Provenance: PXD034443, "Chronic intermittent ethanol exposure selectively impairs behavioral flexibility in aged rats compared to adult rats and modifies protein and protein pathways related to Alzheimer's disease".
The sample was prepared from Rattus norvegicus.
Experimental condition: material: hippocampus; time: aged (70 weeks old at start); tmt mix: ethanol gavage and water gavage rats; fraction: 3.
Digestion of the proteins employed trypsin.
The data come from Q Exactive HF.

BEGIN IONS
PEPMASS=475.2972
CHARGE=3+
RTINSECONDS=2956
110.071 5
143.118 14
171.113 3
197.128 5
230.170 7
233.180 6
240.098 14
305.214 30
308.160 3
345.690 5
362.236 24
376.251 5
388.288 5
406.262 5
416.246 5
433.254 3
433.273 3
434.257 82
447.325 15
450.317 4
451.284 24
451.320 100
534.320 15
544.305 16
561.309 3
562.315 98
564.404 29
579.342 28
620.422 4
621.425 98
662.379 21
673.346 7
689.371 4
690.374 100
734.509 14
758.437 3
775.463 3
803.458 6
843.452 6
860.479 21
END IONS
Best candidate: (tmtpro)-EQQLGLK(tmtpro)
Match probability: 99%
Modifications: a TMTpro tag on the N-terminus and a TMTpro tag on K7 | Monoisotopic mass: 1422.8692 Da | Precursor error: +0.4 ppm | Matched intensity: 79% | Taxon: Rattus norvegicus | Observed mass: 1422.870 Da | Residues whose order the peaks leave open: none
Peak labels: 451.32 y1 | 690.37 b3 | 562.32 b2 | 621.43 y3 | 434.26 b1 | 305.21 intact tag | 564.40 y2 | 860.48 b5 | 662.38 a3 | 544.31 b2-H2O | 534.32 a2 | 734.51 y4 | 143.12 int(LG-CO) | 673.35 b3-NH3 | 843.45 b5-NH3 | 803.46 b4 | 406.26 a1 | 171.11 int(LG) | 775.46 a4